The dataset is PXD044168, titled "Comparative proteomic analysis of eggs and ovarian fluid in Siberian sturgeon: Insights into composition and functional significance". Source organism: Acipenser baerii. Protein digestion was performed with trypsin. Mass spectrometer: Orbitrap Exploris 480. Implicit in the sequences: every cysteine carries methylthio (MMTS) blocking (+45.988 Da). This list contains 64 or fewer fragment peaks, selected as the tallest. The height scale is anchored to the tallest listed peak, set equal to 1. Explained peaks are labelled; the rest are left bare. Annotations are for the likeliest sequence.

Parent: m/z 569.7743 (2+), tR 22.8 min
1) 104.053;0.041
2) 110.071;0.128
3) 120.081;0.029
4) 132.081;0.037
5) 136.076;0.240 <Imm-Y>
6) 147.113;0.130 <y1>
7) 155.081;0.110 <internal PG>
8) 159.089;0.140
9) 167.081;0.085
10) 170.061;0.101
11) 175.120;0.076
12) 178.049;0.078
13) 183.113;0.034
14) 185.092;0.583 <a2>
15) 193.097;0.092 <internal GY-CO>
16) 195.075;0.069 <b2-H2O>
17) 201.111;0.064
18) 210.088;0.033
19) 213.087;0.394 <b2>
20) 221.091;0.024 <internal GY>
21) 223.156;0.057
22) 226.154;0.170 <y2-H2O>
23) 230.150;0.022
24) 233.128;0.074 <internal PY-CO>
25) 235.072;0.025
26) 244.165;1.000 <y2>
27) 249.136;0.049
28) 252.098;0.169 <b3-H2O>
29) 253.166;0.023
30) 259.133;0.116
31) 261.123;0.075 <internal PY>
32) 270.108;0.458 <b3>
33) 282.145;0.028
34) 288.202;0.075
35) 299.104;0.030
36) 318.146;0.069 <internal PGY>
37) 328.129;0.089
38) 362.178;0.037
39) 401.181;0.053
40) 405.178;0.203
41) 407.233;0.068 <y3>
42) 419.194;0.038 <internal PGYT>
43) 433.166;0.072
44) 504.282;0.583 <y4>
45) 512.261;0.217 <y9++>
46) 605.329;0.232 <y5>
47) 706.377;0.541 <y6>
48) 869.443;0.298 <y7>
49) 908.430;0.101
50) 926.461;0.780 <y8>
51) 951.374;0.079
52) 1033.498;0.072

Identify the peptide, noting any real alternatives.
DPGYTTPYPK 99%

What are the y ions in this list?
y1, y2, y3, y4, y5, y6, y7, y8 and y9.

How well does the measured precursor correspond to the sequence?
m/z (calc) = 569.7744; error = -0.2 ppm.

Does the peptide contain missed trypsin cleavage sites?
Zero.

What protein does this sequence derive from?
ZP domain-containing protein (AOXY_G30013, A0AAD8CPT6, Acipenser oxyrinchus), residues 730 to 739; number of other genes with the same peptide: 1.